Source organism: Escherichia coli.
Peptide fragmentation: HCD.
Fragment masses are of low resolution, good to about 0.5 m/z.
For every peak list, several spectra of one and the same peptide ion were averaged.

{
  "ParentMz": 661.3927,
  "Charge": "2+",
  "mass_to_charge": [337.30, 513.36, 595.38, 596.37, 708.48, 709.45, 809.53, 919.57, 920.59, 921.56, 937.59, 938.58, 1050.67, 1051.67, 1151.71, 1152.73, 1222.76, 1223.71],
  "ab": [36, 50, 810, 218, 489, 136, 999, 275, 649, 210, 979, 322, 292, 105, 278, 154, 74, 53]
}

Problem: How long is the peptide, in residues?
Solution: 14 residues.

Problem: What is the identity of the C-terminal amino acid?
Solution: It is lysine (K).

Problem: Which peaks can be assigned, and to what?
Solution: 337.30 is y3; 595.38 is y7; 708.48 is y8; 809.53 is y9; 937.59 is y10; 1050.67 is y11; 1151.71 is y12; 1222.76 is y13; 513.36 is b5; 919.57 is y10-H2O; 920.59 is y10-NH3; 921.56 is y10-NH3 13C; 938.58 is y10 13C; 1051.67 is y11 13C; 1152.73 is y12 13C; 1223.71 is y13 13C

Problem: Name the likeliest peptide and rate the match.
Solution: VATIQTLGGSGAL[Label:13C(6)]K (confidence 99%)

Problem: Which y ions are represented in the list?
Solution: y3, y7, y8, y9, y10, y11, y12 and y13.

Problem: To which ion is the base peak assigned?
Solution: What appears at m/z 809.53 is y9, namely the last 9 residues (TLGGSGALK), charge 1+.

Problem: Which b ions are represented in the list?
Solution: b5.

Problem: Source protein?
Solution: Aromatic-amino-acid aminotransferase (tyrB, P04693), residues 96 to 109.